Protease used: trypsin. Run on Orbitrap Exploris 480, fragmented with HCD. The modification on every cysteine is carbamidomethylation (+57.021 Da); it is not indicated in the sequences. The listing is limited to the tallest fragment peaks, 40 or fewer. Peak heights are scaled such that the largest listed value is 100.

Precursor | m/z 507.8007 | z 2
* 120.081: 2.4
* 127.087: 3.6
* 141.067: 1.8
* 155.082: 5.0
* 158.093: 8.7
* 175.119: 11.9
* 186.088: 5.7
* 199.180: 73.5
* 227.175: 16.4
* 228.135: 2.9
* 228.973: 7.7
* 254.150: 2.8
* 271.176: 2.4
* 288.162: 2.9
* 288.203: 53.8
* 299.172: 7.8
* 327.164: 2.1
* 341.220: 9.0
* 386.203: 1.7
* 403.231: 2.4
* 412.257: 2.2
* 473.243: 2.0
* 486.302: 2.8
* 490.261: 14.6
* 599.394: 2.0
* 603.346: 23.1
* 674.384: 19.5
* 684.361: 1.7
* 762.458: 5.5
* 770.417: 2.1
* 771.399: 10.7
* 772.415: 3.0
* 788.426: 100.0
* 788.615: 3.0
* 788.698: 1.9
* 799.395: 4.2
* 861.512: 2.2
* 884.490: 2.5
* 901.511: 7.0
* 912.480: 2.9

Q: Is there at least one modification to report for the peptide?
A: None to report.

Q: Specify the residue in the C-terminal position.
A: That is arginine (R).

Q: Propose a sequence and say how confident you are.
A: LINALSDLR, 99%

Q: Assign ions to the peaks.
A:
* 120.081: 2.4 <unassigned>
* 127.087: 3.6 <unassigned>
* 141.067: 1.8 <unassigned>
* 155.082: 5.0 <unassigned>
* 158.093: 8.7 <y1-NH3>
* 175.119: 11.9 <y1>
* 186.088: 5.7 <int. NA>
* 199.180: 73.5 <a2>
* 227.175: 16.4 <b2>
* 228.135: 2.9 <int. IN>
* 228.973: 7.7 <unassigned>
* 254.150: 2.8 <unassigned>
* 271.176: 2.4 <y2-NH3>
* 288.162: 2.9 <unassigned>
* 288.203: 53.8 <y2>
* 299.172: 7.8 <int. INA>
* 327.164: 2.1 <unassigned>
* 341.220: 9.0 <b3>
* 386.203: 1.7 <y3-NH3>
* 403.231: 2.4 <y3>
* 412.257: 2.2 <b4>
* 473.243: 2.0 <unassigned>
* 486.302: 2.8 <unassigned>
* 490.261: 14.6 <y4>
* 599.394: 2.0 <unassigned>
* 603.346: 23.1 <y5>
* 674.384: 19.5 <y6>
* 684.361: 1.7 <unassigned>
* 762.458: 5.5 <unassigned>
* 770.417: 2.1 <y7-H2O>
* 771.399: 10.7 <y7-NH3>
* 772.415: 3.0 <unassigned>
* 788.426: 100.0 <y7>
* 788.615: 3.0 <unassigned>
* 788.698: 1.9 <unassigned>
* 799.395: 4.2 <unassigned>
* 861.512: 2.2 <unassigned>
* 884.490: 2.5 <y8-NH3>
* 901.511: 7.0 <y8>
* 912.480: 2.9 <unassigned>